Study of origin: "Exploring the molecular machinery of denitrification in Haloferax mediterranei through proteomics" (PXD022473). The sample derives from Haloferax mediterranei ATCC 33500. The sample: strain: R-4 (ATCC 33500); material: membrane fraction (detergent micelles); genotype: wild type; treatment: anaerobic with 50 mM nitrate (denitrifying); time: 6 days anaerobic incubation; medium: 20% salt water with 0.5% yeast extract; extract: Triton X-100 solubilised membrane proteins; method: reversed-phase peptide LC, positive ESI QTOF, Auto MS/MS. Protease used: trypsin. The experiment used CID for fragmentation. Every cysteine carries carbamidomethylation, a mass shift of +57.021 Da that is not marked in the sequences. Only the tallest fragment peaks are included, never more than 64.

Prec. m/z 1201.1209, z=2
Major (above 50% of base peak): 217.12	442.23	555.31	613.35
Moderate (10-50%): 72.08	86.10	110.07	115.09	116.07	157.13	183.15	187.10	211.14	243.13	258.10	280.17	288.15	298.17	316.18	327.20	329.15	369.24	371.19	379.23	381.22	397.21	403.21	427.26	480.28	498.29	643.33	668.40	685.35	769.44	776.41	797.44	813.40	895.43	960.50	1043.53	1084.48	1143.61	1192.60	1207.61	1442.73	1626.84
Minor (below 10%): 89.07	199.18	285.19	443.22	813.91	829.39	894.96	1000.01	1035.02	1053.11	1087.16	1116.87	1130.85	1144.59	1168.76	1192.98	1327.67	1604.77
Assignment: ALDAALLEYGDSLGHVYPLSVTP [99%]
Precursor mass error: +2.5 ppm
Protein: A-type ATP synthase subunit C (atpC, I3R1C9)
Position in protein: 288-310
Observed mass: 2400.227 Da
Specificity: one end was not made by the enzyme
Peak assignments: y1 +P at 116.07 | y2 +T at 217.12 | y3 +V at 316.18 | y4 +S at 403.21 | y6 +PL at 613.35 | y7 +Y at 776.41 | y15 at 1604.77 | b4 at 371.19 | b5 +A at 442.23 | b6 +L at 555.31 | b7 +L at 668.40 | b8 +E at 797.44 | b9 +Y at 960.50 | b16^2 at 813.40 | b19^2 +YPL at 1000.01 | b20^2 +S at 1043.53 | b22^2 +VT at 1143.61 | y3-H2O at 298.17 | y5-H2O at 498.29 | a2 at 157.13 | a8 at 769.44 | parent-NH3^2 at 1192.60 | int. PL-CO at 183.15 | int. PL at 211.14 | int. LE at 243.13 | int. SVT at 288.15 | int. AALL at 369.24 | int. ALLE at 427.26 | immonium V at 72.08 | immonium L/I at 86.10 | immonium H at 110.07